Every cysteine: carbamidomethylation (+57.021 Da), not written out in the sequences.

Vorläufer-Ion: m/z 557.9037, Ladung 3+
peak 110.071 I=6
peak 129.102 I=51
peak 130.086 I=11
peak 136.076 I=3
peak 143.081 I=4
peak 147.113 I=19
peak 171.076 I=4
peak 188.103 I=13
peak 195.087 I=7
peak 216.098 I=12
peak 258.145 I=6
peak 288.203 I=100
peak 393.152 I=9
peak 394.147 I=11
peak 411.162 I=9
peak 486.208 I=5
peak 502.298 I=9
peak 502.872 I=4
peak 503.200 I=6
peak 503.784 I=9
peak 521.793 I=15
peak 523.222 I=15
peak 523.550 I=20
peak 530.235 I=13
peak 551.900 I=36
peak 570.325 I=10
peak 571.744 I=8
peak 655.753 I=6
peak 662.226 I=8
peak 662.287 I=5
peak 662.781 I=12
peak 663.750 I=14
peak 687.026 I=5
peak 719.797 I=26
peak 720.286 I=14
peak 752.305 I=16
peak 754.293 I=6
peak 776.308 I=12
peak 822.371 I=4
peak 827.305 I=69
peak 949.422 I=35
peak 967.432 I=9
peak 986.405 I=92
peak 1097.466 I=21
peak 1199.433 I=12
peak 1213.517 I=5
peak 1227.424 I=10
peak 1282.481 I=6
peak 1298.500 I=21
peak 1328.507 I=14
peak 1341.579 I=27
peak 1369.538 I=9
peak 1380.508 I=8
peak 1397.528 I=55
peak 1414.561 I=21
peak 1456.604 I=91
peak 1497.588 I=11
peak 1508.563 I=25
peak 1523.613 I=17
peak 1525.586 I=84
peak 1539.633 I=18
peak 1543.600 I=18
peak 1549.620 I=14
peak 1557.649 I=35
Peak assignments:
147.113 → y1+
571.744 → y10++
1213.517 → y11+
1341.579 → y12+
1456.604 → y13+
486.208 → y13+++
1557.649 → y14+
216.098 → b2+
1227.424 → b11+
1397.528 → b13+
1525.586 → b14+
129.102 → y1-H2O+
130.086 → y1-NH3+
258.145 → y2-NH3+
662.287 → y12-H2O++
662.781 → y12-NH3++
719.797 → y13-H2O++
720.286 → y13-NH3++
1539.633 → y14-H2O+
1380.508 → b13-NH3+
1508.563 → b14-NH3+
188.103 → a2+
1199.433 → a11+
1369.538 → a13+
1497.588 → a14+
551.900 → prec-H2O+++
Peptide call: NTDQASMPENTVAQK with a calcium ion in place of two protons (+37.947 Da) (unlocalised) (fairly high, 90%)
Observed mass: 1670.689 Da

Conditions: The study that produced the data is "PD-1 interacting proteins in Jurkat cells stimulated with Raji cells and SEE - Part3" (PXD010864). Source organism: Homo sapiens. Sample details: strain: Jurkat T cells with Raji B cells; material: cell lysate; extract: Strep-Tactin affinity purification of PD-1 complexes. Protease for the digest: trypsin. The spectra were recorded on Orbitrap Fusion Lumos. The peak lists were processed by MaxQuant, which moves fragments of known charge to their 1+ m/z.